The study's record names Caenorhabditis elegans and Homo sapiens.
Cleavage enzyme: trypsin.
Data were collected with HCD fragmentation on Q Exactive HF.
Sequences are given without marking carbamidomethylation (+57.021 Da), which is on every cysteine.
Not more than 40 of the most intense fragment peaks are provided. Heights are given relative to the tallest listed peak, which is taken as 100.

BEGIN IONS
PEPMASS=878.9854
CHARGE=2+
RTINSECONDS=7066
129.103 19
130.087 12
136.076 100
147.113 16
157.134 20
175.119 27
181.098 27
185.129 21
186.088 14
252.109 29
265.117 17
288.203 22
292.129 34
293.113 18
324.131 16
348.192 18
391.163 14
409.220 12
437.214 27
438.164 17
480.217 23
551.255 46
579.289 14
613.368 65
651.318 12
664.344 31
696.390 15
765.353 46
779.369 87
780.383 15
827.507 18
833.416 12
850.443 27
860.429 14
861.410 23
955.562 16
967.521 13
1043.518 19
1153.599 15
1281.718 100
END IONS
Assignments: y(1) +R 175.119; y(2) +I 288.203; y(5) +PVE 613.368; y(7) +TI 827.507; y(8) +Q 955.562; y(11) +PTQ 1281.718; b(2) +AL 185.129; b(3) +Y 348.192; y(12)-H2O^2+ 696.390; a(2) 157.134; imm(Y) 136.076
Leading candidate: ALYQPTQQTIPVEIR, probability 0.99
Mods: none; Formula: C79H129N21O24; Monoisotopic mass: 1755.9519 Da; Mass error: +2.5 ppm; Intensity explained: 39%; Species: Caenorhabditis elegans